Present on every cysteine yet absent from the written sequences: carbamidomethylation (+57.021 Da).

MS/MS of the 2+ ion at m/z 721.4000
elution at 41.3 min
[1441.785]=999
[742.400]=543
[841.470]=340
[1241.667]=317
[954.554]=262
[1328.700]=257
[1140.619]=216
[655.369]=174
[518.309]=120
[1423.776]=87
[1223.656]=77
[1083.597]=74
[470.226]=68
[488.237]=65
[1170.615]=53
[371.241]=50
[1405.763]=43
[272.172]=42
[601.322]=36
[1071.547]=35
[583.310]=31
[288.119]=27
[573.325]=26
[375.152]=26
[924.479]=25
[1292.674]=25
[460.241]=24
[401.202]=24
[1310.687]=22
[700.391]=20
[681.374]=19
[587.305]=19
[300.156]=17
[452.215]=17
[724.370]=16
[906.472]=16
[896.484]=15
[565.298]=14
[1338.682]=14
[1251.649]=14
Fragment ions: [(272.17, "y2"), (288.12, "int TGE"), (300.16, "int GEL"), (371.24, "y3"), (375.15, "int STGE"), (401.20, "int TGEL"), (460.24, "a5"), (470.23, "b5-H2O"), (488.24, "b5"), (518.31, "y4"), (573.33, "a6"), (583.31, "b6-H2O"), (601.32, "b6"), (655.37, "y5"), (700.39, "b7"), (742.40, "y6"), (841.47, "y7"), (896.48, "a9"), (906.47, "b9-H2O"), (924.48, "b9"), (954.55, "y8"), (1071.55, "b10"), (1083.60, "y9"), (1140.62, "y10"), (1170.62, "b11"), (1223.66, "y11-H2O"), (1241.67, "y11"), (1310.69, "y12-H2O"), (1328.70, "y12"), (1441.79, "p")]
Peptide call: LSTGELVSHFVPR (confidence 0.99)
Formula: C65H104N18O19 | Calculated mass: 1440.7725 Da | Matched intensity: 94% | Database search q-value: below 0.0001 | Protein: Uncharacterized protein (D1632_05035, A0A3M7LFH3)

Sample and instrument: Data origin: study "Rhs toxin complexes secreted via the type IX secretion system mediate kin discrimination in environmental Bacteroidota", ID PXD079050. Biological source: Chryseobacterium nematophagum. Conditions of this sample: material: culture supernatant (secreted proteins); genotype: wild type; time: overnight culture; extract: TCA precipitation. The enzyme used for digestion was trypsin. Recorded on timsTOF HT.